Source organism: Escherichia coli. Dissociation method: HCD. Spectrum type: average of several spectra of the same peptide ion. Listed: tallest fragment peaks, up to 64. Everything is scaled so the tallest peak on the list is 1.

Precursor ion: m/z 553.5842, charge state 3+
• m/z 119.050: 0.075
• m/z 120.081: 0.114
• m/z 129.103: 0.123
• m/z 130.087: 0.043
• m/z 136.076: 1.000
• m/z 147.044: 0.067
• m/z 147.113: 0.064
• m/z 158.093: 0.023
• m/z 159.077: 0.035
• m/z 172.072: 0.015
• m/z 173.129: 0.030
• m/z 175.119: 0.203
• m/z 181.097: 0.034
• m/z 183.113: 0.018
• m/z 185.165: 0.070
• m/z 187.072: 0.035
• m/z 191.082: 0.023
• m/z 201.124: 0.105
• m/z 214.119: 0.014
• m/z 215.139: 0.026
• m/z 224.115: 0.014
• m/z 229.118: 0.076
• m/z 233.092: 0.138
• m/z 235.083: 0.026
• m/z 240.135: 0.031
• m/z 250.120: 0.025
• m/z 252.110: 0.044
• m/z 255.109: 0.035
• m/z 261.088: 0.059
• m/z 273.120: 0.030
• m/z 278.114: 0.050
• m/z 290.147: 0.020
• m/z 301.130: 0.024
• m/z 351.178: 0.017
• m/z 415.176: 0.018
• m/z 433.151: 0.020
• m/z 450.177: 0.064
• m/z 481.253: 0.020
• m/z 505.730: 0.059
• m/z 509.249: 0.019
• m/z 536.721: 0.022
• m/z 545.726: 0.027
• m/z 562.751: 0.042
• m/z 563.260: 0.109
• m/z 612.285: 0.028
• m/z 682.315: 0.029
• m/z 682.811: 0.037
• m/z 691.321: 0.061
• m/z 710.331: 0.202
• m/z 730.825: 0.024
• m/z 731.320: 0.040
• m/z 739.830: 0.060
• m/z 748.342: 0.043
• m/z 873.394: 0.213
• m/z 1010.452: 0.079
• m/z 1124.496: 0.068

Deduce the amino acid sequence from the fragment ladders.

Converting the precursor at m/z 553.5842 (3+) to neutral mass gives 1657.731 Da.

y ladder (C-terminus first), start = water + proton (19.018):
y1 175.119: +156.101 = R
y2 290.147: +115.028 = D
y 450.177: +160.030 = tentatively C + G, order unknown
y 563.260: +113.083 = L/I
y 710.331: +147.071 = F
y 873.394: +163.063 = Y
y 1010.452: +137.058 = H
y 1124.496: +114.044 = N
Step from the final y ion to the whole peptide (MH+): 534.24 = an unread stretch

Reading, N- to C-terminus: [534.24 Da]NHYFL[160.030 Da]DR (unresolved stretches are given as masses). L is written for L/I.

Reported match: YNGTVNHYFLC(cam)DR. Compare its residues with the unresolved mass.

The gap of 534.24 is YNGTV, calculated 534.244.
The gap of 160.030 is C(cam), calculated 160.031.
Peptide mass: 1657.731 Da (calculated).

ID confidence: almost certain
Annotated peaks: 175.119 is y1 | 290.147 is y2 | 450.177 is y3 | 563.260 is y4 | 710.331 is y5 | 873.394 is y6 | 1010.452 is y7 | 505.730 is y7^2 | 1124.496 is y8 | 562.751 is y8^2 | 612.285 is y9^2 | 691.321 is y11^2 | 748.342 is y12^2 | 278.114 is b2 | 158.093 is y1-NH3 | 273.120 is y2-NH3 | 433.151 is y3-NH3 | 682.315 is y11-H2O^2 | 682.811 is y11-NH3^2 | 739.830 is y12-NH3^2 | 261.088 is b2-NH3 | 250.120 is a2 | 159.077 is int GT | 172.072 is int NG | 173.129 is int TV-CO | 183.113 is int TV-H2O | 201.124 is int TV | 214.119 is int VN | 224.115 is int NH-CO | 252.110 is int NH | 301.130 is int HY | 351.178 is int VNH | 415.176 is int NHY | 120.081 is F immonium | 136.076 is Y immonium